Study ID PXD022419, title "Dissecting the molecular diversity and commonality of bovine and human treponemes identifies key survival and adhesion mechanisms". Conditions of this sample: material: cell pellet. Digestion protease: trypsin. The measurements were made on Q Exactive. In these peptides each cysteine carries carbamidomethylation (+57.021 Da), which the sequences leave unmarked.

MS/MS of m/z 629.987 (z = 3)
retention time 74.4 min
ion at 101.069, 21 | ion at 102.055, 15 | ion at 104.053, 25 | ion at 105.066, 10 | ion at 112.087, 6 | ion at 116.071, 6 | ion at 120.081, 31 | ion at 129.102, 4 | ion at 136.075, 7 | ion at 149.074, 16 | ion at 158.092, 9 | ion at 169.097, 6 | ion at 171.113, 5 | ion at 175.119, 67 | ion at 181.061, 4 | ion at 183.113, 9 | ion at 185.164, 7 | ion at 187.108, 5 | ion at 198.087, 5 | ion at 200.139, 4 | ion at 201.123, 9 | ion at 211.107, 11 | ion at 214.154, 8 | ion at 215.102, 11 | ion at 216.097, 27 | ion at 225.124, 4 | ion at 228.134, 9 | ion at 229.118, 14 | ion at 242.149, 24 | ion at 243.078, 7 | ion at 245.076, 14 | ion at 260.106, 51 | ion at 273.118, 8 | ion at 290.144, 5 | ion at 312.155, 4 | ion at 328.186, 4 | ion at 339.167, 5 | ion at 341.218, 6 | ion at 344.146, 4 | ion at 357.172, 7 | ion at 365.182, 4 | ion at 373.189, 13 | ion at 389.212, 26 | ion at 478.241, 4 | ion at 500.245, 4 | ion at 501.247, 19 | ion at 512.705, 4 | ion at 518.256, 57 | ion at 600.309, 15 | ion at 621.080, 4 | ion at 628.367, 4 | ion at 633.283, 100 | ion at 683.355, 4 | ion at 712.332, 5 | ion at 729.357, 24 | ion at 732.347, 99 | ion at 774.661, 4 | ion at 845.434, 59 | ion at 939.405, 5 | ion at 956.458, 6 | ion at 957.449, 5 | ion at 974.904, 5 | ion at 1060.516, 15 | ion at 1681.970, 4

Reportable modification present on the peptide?
No modification to report.

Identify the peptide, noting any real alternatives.
MQIQVEVSQLVDEVDR
Certainty: 0.99

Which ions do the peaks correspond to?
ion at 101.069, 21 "imm(Q)" | ion at 102.055, 15 "imm(E)" | ion at 104.053, 25 "imm(M)" | ion at 105.066, 10 "none" | ion at 112.087, 6 "imm(R-NH3)" | ion at 116.071, 6 "none" | ion at 120.081, 31 "none" | ion at 129.102, 4 "none" | ion at 136.075, 7 "none" | ion at 149.074, 16 "none" | ion at 158.092, 9 "y1-NH3" | ion at 169.097, 6 "int(VS-H2O)" | ion at 171.113, 5 "none" | ion at 175.119, 67 "y1" | ion at 181.061, 4 "none" | ion at 183.113, 9 "none" | ion at 185.164, 7 "none" | ion at 187.108, 5 "int(VS)" | ion at 198.087, 5 "int(SQ-H2O)" | ion at 200.139, 4 "int(QV-CO)" | ion at 201.123, 9 "int(VE-CO)" | ion at 211.107, 11 "int(VE-H2O)" | ion at 214.154, 8 "int(QI-CO)" | ion at 215.102, 11 "int(VD)" | ion at 216.097, 27 "int(SQ)" | ion at 225.124, 4 "none" | ion at 228.134, 9 "int(QV)" | ion at 229.118, 14 "int(VE)" | ion at 242.149, 24 "int(QI)" | ion at 243.078, 7 "b2-NH3" | ion at 245.076, 14 "int(DE)" | ion at 260.106, 51 "b2" | ion at 273.118, 8 "y2-NH3" | ion at 290.144, 5 "y2" | ion at 312.155, 4 "none" | ion at 328.186, 4 "int(VEV)" | ion at 339.167, 5 "none" | ion at 341.218, 6 "int(IQV)" | ion at 344.146, 4 "int(VDE)" | ion at 357.172, 7 "none" | ion at 365.182, 4 "none" | ion at 373.189, 13 "b3" | ion at 389.212, 26 "y3" | ion at 478.241, 4 "y8-H2O^2" | ion at 500.245, 4 "y4-H2O" | ion at 501.247, 19 "b4" | ion at 512.705, 4 "none" | ion at 518.256, 57 "y4" | ion at 600.309, 15 "b5" | ion at 621.080, 4 "none" | ion at 628.367, 4 "none" | ion at 633.283, 100 "y5" | ion at 683.355, 4 "none" | ion at 712.332, 5 "b6-NH3" | ion at 729.357, 24 "b6" | ion at 732.347, 99 "y6" | ion at 774.661, 4 "none" | ion at 845.434, 59 "y7" | ion at 939.405, 5 "none" | ion at 956.458, 6 "y8-NH3" | ion at 957.449, 5 "none" | ion at 974.904, 5 "none" | ion at 1060.516, 15 "y9" | ion at 1681.970, 4 "none"

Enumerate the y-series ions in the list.
y1, y2, y3, y4, y5, y6, y7 and y9.

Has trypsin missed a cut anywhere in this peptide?
No missed cleavages.

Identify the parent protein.
Flagellin (HMPREF9195_00385, A0AA87NND2, Treponema medium), residues 108 to 123 (other genes whose proteins hold it: 2).